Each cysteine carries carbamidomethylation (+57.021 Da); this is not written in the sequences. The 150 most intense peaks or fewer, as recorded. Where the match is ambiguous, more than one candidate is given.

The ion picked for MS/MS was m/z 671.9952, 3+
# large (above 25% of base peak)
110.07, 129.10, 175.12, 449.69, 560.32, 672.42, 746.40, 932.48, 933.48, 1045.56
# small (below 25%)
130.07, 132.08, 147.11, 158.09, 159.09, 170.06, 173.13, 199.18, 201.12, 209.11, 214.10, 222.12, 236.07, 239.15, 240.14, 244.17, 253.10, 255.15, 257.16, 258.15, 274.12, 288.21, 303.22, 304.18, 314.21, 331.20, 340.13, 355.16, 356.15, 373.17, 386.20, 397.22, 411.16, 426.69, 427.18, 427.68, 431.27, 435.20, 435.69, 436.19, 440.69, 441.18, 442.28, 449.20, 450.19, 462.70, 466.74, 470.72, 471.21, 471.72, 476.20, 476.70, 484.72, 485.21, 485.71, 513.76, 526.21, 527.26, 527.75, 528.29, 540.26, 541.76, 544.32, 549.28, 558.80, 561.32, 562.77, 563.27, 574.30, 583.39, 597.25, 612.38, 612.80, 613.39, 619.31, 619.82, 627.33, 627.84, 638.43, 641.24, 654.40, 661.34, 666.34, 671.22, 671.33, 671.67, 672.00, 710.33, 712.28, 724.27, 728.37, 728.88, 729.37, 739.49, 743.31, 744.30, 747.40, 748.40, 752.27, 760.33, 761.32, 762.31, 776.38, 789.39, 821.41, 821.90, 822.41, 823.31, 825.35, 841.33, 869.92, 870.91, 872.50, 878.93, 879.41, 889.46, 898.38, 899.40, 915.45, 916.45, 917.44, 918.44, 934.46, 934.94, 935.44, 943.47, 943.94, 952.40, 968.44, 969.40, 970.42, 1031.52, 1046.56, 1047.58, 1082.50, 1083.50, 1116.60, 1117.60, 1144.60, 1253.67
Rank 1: KQ[Deamidated]DWSDHAIWWEQKR
P(correct): 0.99
Other candidates: none found
Modifications: deamidation on Q2
Molecular formula: C92H128N26O26
Error: +7.2 ppm
Explained intensity: 57%
Organism: Homo sapiens
Residues the ladder does not order: K1-Q2, S5-D6
Peak annotations:
imm H: 110.07
y_1-NH3+: 158.09
imm W: 159.09
y_1+: 175.12
internal HA: 209.11
b_2-H2O+: 240.14
internal DH: 253.10
internal QK: 257.16
b_2+: 258.15
internal WS: 274.12
y_2+: 303.22
internal SDH: 340.13
b_3-H2O+: 355.16
b_3-NH3+: 356.15
b_3+: 373.17
internal EQK: 386.20
internal SDHA: 411.16
y_3+: 431.27
b_7-H2O++: 440.69
b_7-NH3++: 441.18
b_7++: 449.69
b_7++ 13C: 450.19
y_6++: 466.74
b_8-H2O++: 476.20
b_8-NH3++: 476.70
b_8++: 485.21
internal WSDH: 526.21
b_9++: 541.76
y_8++: 558.80
y_4+: 560.32
y_4+ 13C: 561.32
y_9++: 627.33
y_9++ 13C: 627.84
precursor+++: 672.00
y_11++: 728.37
y_5-NH3+: 729.37
b_6-H2O+: 743.31
b_6-NH3+: 744.30
y_5+: 746.40
y_5+ 13C: 747.40
y_5+ 13C2: 748.40
b_6+: 761.32
b_6+ 13C: 762.31
y_12++: 821.41
y_12++ 13C: 821.90
y_12++ 13C2: 822.41
y_13-H2O++: 869.92
y_13++: 878.93
b_7+: 898.38
y_6-NH3+: 915.45
y_6-NH3+ 13C: 916.45
y_6+: 932.48
y_6+ 13C: 933.48
y_14-NH3++: 934.94
y_14-NH3++ 13C: 935.44
b_8-NH3+: 952.40
b_8+: 969.40
y_7+: 1045.56
y_7+ 13C: 1046.56
b_9+: 1082.50
b_9+ 13C: 1083.50
y_8+: 1116.60
y_8+ 13C: 1117.60
y_9+: 1253.67

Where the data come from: Organism of origin: Homo sapiens. Cleavage enzyme: trypsin. Fragmentation was carried out by HCD.